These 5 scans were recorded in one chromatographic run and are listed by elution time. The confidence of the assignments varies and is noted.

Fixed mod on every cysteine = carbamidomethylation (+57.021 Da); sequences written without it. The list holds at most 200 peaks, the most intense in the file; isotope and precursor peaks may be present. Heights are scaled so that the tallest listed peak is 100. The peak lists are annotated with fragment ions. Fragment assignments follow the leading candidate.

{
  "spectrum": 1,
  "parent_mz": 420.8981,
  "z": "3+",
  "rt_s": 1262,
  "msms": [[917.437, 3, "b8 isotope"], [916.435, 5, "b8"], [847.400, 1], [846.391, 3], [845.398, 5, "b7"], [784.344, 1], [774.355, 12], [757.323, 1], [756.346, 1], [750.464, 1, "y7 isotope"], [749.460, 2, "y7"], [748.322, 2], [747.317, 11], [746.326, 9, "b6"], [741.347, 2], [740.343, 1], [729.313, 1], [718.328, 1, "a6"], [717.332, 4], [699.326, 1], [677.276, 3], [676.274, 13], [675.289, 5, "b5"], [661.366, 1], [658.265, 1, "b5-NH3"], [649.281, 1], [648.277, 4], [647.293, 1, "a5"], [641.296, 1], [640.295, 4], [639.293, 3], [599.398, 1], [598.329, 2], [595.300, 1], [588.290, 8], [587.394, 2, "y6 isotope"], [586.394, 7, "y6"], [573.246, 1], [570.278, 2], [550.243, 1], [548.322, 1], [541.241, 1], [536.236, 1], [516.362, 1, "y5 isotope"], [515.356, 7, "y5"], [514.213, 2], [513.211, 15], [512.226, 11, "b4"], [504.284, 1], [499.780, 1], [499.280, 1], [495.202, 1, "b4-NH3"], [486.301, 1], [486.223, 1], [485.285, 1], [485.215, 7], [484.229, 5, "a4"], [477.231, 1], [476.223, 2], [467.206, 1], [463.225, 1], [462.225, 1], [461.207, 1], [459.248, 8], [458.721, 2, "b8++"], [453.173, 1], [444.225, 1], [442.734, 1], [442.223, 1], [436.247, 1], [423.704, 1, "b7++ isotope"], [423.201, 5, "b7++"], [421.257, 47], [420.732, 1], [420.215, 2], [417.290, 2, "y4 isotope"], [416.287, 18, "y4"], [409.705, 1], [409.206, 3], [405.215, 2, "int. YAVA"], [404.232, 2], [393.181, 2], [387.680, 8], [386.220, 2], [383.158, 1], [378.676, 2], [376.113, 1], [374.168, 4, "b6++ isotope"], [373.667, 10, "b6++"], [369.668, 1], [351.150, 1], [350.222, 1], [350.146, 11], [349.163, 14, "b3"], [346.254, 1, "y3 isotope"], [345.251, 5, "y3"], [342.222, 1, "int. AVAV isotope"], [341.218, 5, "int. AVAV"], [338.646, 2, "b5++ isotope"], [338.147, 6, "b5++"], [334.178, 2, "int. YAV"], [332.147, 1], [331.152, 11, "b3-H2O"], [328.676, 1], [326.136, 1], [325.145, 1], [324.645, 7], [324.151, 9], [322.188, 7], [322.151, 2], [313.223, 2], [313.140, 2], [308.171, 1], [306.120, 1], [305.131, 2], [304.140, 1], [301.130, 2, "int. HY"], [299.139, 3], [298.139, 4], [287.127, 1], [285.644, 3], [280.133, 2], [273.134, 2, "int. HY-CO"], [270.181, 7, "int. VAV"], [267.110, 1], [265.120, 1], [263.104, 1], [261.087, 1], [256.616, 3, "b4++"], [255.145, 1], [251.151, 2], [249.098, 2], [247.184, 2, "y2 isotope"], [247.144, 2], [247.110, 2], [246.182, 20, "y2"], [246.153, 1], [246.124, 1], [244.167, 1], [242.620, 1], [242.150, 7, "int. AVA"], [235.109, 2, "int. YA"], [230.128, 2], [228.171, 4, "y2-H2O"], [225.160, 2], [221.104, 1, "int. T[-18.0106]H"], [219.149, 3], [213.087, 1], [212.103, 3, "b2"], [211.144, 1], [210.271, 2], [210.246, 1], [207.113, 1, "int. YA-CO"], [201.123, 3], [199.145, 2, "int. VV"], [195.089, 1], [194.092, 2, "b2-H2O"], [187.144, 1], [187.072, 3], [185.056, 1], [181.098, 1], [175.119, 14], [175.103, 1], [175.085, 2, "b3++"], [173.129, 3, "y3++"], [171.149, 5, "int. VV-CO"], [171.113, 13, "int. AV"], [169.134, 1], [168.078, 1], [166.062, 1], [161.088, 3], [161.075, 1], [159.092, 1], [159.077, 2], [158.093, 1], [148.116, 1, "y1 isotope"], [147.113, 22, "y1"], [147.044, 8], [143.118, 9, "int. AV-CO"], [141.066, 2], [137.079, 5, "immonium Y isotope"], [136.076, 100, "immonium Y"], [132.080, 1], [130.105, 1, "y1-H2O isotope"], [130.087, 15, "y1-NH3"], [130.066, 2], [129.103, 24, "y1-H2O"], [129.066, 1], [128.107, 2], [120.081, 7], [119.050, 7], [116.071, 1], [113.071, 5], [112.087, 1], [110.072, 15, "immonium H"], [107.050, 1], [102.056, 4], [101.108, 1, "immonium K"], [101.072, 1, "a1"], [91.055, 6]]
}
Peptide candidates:
1. QT[-18.0106]HYYAVAVVK (confidence 85%)

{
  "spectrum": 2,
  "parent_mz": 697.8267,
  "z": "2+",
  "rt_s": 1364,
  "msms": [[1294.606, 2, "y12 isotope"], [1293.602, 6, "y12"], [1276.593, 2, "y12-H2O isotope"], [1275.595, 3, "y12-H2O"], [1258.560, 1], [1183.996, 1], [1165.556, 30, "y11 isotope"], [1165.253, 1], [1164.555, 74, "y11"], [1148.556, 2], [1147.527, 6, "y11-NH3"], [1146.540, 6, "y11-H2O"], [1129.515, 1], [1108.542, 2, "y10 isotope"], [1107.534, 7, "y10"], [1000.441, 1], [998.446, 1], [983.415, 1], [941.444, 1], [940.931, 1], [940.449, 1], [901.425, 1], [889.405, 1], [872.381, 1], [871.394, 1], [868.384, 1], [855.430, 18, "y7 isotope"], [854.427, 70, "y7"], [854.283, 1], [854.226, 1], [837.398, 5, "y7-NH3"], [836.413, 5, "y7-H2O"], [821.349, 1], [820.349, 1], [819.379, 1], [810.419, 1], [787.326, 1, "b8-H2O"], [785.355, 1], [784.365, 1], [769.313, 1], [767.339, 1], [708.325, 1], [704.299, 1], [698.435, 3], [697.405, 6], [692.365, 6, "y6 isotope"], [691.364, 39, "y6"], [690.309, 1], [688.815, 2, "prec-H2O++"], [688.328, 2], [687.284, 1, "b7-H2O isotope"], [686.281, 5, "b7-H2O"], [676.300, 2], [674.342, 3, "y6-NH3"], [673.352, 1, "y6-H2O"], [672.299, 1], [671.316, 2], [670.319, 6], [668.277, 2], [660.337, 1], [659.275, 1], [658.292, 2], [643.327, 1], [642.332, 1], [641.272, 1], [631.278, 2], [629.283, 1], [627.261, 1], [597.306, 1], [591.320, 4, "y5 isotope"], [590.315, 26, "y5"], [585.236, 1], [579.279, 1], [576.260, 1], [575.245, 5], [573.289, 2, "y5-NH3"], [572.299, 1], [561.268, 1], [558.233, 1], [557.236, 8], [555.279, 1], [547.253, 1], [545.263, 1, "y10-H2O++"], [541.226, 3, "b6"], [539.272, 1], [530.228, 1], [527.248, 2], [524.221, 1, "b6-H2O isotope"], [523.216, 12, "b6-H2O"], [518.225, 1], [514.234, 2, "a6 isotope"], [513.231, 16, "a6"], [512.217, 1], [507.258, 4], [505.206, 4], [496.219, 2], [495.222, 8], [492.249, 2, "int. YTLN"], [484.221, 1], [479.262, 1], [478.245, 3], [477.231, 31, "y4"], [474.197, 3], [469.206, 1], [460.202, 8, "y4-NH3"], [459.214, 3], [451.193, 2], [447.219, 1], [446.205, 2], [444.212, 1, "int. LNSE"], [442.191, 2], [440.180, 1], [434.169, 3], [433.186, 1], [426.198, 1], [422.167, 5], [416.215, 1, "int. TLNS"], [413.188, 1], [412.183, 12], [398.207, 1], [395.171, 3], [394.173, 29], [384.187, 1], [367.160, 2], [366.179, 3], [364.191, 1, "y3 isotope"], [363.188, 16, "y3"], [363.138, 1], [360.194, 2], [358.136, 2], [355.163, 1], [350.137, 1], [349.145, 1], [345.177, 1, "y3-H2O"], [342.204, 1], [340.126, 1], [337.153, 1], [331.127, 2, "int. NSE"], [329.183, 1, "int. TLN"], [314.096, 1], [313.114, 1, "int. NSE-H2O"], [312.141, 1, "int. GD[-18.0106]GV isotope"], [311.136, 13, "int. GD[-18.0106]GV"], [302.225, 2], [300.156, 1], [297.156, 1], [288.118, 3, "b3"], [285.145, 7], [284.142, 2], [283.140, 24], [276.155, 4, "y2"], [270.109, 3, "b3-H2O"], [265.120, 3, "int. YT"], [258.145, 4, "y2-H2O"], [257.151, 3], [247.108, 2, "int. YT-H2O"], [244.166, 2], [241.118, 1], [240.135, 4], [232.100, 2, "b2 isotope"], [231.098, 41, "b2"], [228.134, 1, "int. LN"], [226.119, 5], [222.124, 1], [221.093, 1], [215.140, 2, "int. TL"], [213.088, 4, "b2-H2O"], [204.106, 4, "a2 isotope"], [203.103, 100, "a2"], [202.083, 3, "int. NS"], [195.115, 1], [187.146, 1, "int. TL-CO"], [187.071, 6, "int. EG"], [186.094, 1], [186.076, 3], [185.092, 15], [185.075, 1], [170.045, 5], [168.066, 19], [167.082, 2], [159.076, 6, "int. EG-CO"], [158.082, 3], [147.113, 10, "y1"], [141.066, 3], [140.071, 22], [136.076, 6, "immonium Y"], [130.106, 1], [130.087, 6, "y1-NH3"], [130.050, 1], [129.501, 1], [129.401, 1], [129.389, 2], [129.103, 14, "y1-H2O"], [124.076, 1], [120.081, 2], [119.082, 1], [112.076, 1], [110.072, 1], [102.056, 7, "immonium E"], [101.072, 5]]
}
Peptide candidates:
1. TEGD[-18.0106]GVYTLNSEK (confidence 85%)

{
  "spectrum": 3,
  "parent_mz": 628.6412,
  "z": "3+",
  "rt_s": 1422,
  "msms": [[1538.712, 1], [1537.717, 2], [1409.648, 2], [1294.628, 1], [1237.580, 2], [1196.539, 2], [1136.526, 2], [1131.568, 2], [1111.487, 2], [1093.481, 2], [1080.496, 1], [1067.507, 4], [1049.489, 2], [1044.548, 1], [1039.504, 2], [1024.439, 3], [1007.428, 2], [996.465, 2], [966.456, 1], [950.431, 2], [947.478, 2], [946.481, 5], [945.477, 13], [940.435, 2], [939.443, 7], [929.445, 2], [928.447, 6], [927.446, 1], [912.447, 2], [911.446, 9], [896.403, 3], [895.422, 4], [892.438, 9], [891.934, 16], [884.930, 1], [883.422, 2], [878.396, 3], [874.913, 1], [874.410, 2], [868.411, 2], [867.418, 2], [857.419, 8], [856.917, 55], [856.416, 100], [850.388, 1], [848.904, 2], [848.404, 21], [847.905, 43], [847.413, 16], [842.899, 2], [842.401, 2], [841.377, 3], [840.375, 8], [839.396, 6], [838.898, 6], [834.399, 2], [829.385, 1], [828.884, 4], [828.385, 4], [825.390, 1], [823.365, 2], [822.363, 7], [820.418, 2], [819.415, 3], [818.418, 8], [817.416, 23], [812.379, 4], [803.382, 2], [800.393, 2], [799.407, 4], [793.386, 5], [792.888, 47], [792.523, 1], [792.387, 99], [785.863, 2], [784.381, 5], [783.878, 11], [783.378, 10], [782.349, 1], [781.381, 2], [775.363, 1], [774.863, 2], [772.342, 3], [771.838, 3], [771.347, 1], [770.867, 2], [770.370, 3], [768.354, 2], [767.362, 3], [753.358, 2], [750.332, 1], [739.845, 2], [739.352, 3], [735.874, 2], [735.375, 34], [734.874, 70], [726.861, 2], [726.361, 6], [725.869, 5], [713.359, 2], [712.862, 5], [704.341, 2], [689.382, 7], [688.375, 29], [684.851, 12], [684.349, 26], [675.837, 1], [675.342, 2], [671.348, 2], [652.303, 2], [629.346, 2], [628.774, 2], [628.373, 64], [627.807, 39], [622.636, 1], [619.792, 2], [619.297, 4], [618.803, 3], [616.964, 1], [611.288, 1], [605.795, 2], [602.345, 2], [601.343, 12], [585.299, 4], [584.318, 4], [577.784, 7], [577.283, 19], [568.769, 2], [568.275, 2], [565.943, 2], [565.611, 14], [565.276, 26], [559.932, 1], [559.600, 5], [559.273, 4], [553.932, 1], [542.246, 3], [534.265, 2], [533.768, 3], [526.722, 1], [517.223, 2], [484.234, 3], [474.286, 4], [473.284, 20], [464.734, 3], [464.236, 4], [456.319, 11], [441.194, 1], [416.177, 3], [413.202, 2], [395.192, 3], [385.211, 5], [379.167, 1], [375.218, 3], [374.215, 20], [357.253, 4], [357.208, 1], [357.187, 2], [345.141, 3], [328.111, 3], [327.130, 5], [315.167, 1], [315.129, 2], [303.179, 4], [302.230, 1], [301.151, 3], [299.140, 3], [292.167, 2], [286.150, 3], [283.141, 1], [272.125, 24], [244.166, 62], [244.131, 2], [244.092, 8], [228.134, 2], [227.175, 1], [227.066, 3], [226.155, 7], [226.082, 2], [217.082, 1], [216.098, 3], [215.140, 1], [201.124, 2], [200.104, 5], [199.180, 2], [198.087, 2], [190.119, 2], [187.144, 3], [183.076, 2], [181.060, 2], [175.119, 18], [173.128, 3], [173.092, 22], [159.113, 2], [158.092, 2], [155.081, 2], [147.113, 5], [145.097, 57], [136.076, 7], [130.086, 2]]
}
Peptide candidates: not identified

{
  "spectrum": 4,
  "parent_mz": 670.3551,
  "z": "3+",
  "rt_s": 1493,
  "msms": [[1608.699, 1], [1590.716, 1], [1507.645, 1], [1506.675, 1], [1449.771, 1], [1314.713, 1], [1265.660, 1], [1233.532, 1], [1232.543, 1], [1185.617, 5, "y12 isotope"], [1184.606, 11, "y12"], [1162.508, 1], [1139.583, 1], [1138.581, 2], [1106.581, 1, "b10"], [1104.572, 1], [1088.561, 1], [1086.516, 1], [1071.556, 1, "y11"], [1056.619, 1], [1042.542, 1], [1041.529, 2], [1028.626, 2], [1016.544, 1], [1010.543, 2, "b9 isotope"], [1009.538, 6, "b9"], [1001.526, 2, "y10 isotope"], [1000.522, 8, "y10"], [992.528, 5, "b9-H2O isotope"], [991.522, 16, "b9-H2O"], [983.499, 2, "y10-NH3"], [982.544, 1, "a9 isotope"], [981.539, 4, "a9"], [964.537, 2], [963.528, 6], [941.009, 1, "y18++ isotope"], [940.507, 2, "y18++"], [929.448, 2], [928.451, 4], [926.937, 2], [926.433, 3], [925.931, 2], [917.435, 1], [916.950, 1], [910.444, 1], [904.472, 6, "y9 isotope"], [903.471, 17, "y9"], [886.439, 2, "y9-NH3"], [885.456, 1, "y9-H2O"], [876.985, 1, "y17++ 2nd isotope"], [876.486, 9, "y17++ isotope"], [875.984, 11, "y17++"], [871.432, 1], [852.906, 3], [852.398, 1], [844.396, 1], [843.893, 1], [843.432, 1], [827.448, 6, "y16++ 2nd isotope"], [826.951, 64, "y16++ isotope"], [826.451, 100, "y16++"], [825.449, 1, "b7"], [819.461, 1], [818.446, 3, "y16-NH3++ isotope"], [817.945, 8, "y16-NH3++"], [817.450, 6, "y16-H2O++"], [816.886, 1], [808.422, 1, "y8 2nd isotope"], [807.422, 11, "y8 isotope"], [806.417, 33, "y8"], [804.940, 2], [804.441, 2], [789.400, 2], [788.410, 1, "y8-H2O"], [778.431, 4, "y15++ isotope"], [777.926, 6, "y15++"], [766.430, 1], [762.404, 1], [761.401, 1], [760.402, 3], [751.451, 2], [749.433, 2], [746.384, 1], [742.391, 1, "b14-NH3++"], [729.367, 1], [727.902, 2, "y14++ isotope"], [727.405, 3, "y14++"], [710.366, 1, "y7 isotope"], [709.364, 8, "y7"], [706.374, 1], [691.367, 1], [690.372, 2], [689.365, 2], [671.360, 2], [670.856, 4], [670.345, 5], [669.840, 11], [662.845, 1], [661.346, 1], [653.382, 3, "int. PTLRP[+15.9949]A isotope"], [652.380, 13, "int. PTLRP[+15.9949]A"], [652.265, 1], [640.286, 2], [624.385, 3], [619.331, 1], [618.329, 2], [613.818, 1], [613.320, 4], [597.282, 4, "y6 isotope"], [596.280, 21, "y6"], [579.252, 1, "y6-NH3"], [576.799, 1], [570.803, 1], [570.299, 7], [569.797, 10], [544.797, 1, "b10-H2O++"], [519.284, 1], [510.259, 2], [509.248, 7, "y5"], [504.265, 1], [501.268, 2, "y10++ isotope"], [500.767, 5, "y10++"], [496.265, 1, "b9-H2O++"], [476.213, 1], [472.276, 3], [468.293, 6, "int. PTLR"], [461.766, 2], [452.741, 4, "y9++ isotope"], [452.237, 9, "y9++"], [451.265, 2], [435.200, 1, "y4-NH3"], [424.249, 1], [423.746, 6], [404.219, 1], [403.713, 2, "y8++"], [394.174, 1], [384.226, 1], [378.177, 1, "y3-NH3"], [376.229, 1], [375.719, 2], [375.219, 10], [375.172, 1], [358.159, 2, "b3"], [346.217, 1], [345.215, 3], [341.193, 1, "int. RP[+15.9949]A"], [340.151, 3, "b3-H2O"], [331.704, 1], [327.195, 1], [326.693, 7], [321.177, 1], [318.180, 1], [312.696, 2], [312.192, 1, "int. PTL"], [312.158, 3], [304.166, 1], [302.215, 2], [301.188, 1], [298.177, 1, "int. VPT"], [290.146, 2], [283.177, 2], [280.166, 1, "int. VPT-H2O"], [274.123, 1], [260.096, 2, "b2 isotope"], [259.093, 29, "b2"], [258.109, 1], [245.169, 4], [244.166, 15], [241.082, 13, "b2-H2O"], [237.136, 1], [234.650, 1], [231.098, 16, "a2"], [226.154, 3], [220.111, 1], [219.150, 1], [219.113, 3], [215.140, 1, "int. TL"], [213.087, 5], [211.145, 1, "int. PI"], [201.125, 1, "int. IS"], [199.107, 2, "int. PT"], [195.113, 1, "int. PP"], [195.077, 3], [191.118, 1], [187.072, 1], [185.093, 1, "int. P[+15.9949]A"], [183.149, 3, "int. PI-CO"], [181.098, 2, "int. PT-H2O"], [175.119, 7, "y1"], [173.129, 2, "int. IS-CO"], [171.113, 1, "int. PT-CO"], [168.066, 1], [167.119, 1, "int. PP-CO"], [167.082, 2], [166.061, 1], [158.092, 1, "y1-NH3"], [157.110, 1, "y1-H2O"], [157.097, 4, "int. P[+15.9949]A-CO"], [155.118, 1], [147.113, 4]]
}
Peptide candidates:
1. EEVPTLRP[+15.9949]APPPISGGGYR (confidence 90%)

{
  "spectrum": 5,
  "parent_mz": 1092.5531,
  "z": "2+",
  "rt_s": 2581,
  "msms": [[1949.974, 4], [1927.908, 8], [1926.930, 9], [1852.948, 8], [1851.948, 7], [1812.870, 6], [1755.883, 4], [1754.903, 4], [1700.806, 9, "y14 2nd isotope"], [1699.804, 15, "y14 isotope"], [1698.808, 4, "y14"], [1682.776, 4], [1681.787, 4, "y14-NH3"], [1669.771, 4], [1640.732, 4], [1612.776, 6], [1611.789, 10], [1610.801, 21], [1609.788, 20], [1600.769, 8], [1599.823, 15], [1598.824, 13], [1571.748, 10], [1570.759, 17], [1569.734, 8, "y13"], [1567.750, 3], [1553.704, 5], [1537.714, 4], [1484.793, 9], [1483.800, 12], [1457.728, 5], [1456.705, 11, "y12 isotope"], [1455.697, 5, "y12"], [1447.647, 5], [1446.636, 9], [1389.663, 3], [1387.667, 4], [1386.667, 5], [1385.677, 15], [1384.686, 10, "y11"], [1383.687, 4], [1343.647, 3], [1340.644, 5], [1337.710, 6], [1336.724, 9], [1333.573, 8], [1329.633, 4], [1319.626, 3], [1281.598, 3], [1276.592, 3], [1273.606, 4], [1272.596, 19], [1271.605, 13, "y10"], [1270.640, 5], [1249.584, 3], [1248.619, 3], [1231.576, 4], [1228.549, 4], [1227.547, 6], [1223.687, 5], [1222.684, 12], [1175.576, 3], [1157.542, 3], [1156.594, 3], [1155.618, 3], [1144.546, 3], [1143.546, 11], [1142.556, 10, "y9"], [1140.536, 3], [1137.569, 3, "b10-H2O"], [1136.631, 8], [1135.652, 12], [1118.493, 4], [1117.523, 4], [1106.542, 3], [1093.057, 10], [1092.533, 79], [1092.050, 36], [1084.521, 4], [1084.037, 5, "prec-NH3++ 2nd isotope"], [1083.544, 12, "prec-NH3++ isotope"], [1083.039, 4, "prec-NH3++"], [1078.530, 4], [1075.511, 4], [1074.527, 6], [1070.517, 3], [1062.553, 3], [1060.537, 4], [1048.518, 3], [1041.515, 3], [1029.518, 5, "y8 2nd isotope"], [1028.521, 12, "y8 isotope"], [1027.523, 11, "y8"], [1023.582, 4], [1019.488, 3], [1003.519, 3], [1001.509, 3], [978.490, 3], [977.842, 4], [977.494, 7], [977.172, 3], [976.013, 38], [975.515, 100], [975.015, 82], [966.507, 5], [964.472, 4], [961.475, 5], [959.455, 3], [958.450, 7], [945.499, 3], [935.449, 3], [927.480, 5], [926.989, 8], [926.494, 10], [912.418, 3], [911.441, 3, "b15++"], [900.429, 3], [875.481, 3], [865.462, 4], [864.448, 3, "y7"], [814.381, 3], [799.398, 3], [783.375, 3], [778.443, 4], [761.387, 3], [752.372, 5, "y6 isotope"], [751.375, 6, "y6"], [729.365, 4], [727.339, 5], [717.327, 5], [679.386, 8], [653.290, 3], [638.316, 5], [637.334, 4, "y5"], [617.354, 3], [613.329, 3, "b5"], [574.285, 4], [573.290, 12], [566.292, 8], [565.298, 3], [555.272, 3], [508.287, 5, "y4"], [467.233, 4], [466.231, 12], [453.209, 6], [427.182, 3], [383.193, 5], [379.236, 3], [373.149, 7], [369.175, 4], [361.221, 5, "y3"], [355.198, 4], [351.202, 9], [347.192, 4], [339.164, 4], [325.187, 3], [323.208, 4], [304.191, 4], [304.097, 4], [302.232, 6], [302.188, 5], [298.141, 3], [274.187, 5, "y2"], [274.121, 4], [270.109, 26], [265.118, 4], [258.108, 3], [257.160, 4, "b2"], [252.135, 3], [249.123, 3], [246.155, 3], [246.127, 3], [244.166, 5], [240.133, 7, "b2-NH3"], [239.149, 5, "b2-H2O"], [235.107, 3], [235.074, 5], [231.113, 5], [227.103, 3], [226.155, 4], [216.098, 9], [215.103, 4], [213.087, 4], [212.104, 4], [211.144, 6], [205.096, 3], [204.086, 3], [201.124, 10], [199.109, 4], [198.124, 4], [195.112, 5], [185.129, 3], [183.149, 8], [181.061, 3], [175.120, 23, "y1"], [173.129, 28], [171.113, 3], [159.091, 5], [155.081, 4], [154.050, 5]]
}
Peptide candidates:
1. KQNLENALEDYLNEFSVR picked at isotope +2 (confidence 75%)
2. KQNLEN[+0.9840]ALEDYLNEFSVR picked at isotope +1 (confidence 15%)

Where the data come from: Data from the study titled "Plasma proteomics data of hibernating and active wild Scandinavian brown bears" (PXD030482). Sample: Ursus arctos arctos. EDTA plasma denatured with deoxycholate, reduced, alkylated, 50K MWCO filtration, permeate trypsin digested, StageTip desalted; nanoLC (C18, 60 min gradient) Q Exactive HF, data-dependent top-20 HCD, positive mode. Experimental condition: material: blood plasma (EDTA); extract: 50K MWCO filter permeate. The sample was digested using trypsin. The instrument in this experiment was Q Exactive HF; ions were fragmented by HCD.